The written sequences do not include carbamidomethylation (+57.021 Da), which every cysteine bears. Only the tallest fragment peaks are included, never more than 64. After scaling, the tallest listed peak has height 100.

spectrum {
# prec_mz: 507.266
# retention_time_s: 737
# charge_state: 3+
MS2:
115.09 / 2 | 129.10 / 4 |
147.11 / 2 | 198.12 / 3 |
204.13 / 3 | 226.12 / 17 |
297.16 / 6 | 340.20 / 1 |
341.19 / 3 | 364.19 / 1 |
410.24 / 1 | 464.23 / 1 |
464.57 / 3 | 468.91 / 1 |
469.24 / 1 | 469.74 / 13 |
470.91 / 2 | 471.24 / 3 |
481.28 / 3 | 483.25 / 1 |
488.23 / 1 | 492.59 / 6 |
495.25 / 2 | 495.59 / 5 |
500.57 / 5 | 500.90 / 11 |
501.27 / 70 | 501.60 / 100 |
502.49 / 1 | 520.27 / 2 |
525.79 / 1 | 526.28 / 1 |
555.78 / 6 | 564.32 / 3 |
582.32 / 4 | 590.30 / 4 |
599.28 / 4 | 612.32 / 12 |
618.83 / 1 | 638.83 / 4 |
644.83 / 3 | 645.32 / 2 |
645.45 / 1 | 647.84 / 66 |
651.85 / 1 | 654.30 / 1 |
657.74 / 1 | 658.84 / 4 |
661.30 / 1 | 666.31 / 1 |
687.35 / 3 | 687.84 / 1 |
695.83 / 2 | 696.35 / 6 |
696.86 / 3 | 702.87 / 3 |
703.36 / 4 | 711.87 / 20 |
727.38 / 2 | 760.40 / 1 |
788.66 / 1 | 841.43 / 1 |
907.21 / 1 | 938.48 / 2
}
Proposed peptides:
1. PQALATPNKEEHGK (very high, 99%)
Mods: none
Molecular formula: C65H106N20O22
Matched intensity: 84%
Observed mass: 1518.776 Da
Marked peaks: 129.10 y1-18, 147.11 y1, 198.12 a2, 204.13 y2, 226.12 b2, 297.16 b3, 340.20 internal-PNK, 341.19 y3, 364.19 y6^2+, 410.24 b4, 469.24 internal-PNKE, 469.74 y8^2+, 481.28 b5, 501.27 precursor-18^3+, 501.60 precursor-17^3+, 520.27 y9^2+, 525.79 b10^2+, 526.28 b10^2+ 13C, 555.78 y10^2+, 564.32 b6-18, 582.32 b6, 590.30 b11^2+, 599.28 y5, 612.32 y11^2+, 638.83 y12-18^2+, 647.84 y12^2+, 658.84 b12^2+, 687.35 b13^2+, 702.87 y13-18^2+, 703.36 y13-17^2+, 711.87 y13^2+, 727.38 y6, 760.40 precursor^2+, 841.43 y7, 938.48 y8

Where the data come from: Ions fragmented via HCD. Material: synthetic peptides.